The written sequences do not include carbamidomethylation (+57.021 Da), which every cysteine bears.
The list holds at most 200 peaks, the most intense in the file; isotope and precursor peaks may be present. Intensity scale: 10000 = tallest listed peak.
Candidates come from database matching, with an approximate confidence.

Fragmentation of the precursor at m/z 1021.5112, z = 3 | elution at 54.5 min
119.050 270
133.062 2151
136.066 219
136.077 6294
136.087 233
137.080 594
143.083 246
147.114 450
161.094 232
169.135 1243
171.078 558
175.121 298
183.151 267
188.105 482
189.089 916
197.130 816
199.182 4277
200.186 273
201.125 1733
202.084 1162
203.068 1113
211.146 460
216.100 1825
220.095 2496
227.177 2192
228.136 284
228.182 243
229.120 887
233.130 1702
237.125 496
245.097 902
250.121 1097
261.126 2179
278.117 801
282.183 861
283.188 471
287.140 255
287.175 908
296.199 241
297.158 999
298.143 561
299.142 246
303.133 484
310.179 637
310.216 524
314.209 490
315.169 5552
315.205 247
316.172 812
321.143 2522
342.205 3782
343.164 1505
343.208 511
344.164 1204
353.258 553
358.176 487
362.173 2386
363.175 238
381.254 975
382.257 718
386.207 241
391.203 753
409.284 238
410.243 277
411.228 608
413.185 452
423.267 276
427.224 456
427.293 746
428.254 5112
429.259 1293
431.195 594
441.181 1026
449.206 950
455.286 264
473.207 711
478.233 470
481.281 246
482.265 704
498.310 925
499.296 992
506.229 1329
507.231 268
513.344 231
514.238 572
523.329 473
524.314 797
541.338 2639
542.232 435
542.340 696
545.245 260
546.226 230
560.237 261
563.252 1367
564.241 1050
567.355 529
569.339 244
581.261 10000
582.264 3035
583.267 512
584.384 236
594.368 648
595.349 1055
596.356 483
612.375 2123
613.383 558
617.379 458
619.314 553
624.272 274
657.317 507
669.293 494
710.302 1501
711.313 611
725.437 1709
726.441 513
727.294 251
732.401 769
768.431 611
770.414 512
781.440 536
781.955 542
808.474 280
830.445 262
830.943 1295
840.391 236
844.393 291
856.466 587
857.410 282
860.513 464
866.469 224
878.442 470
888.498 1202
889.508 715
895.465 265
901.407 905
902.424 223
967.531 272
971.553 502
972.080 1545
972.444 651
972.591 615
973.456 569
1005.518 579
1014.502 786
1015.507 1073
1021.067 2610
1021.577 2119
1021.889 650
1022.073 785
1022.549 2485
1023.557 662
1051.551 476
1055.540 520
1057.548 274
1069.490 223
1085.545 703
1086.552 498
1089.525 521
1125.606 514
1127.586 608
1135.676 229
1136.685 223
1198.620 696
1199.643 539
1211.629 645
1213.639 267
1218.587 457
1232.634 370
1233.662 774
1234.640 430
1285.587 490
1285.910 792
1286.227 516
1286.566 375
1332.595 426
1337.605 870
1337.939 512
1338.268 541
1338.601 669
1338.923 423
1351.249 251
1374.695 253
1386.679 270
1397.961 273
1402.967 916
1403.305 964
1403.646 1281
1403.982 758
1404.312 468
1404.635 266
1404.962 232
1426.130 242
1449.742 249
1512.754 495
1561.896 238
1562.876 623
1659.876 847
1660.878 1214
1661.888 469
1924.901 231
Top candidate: NSLLIAPM[+15.9949]PTASTAQILGNNESIEPYTSN - highly likely, 90%
Mods: oxidation on M8; Calculated mass: 3061.4914 Da; Precursor mass error: +6.6 ppm; Explained intensity: 49%; Cleavages seen: 12 of 28; Taxon: Homo sapiens
Peak assignments:
133.062 y1
220.095 y2
321.143 y3
581.261 y5
710.302 y6
202.084 b2
315.169 b3
428.254 b4
541.338 b5
612.375 b6
856.466 b8
1125.606 b11
203.068 y2-NH3
303.133 y3-H2O
563.252 y5-H2O
297.158 b3-H2O
298.143 b3-NH3
410.243 b4-H2O
411.228 b4-NH3
523.329 b5-H2O
524.314 b5-NH3
594.368 b6-H2O
595.349 b6-NH3
287.175 a3
513.344 a5
584.384 a6
1015.507 prec-H2O+++
161.094 internal ST-CO
171.078 internal ST-H2O
189.089 internal ST
199.182 internal LL-CO
201.125 internal SL
227.177 internal LL
233.130 internal PY-CO
245.097 internal PM[+15.9949]
261.126 internal PY
282.183 internal IAP
296.199 internal SLL-H2O
314.209 internal SLL
344.164 internal PYT-H2O
362.173 internal PYT
427.224 internal SIEP
427.293 internal SLLI
449.206 internal PYTS
514.238 internal PM[+15.9949]PTA
136.077 imm. Y
137.080 imm. Y isotope
200.186 internal LL-CO isotope
228.182 internal LL isotope
316.172 b3 isotope
363.175 internal PYT isotope
429.259 b4 isotope
542.340 b5 isotope
582.264 y5 isotope
583.267 y5 2nd isotope
596.356 b6-NH3 isotope
613.383 b6 isotope

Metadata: Species: Homo sapiens. The peptide ions were fragmented by HCD.